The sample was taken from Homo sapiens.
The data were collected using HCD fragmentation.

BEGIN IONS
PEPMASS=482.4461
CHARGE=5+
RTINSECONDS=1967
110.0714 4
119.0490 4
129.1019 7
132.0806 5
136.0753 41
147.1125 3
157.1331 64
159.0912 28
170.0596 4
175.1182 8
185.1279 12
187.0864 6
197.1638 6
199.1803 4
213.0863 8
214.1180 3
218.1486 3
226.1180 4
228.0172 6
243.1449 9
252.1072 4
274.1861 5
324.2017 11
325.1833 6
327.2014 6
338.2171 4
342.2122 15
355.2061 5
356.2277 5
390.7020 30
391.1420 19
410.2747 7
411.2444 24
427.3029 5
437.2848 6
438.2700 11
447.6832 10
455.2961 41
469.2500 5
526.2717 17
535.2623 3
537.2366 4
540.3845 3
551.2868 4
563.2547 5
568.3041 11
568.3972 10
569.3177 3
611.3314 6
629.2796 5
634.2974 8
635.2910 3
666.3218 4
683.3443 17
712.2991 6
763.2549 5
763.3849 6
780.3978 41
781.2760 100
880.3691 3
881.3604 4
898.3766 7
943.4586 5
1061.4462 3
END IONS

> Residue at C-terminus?
Lysine, i.e. K.

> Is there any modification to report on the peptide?
None to report.

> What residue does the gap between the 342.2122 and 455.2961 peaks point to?
The gap is 113.0839, which matches leucine or isoleucine (L/I), residue mass 113.0841.

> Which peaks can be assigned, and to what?
136.0753 = imm. Y | 455.2961 = b4+ | 780.3978 = y7+ | 390.7020 = y7++ | 159.0912 = imm. W | 683.3443 = y6+ | 342.2122 = b3+ | 438.2700 = b4-NH3+ | 324.2017 = b3-H2O+ | 243.1449 = b2+ | 213.0863 = internal PD | 129.1019 = y1-H2O+ | 325.1833 = b3-NH3+ | 437.2848 = b4-H2O+ | 327.2014 = internal NVI | 563.2547 = internal PDVNH | 427.3029 = a4+ | 355.2061 = y3+ | 469.2500 = y4+ | 943.4586 = y8+ | 110.0714 = imm. H | 226.1180 = b2-NH3+ | 252.1072 = internal NH | 666.3218 = y6-NH3+ | 551.2868 = y5-NH3+ | 218.1486 = y2+ | 214.1180 = internal NV | 147.1125 = y1+

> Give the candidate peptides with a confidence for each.
1. KNVIIWGNHSSTQYPDVNHAK (99%)

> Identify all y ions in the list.
y1, y2, y3, y4, y6, y7 and y8.

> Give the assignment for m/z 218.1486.
It is y2+ at m/z 218.1486: the last 2 residues (AK), charge 1+.

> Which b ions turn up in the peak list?
b2, b3 and b4.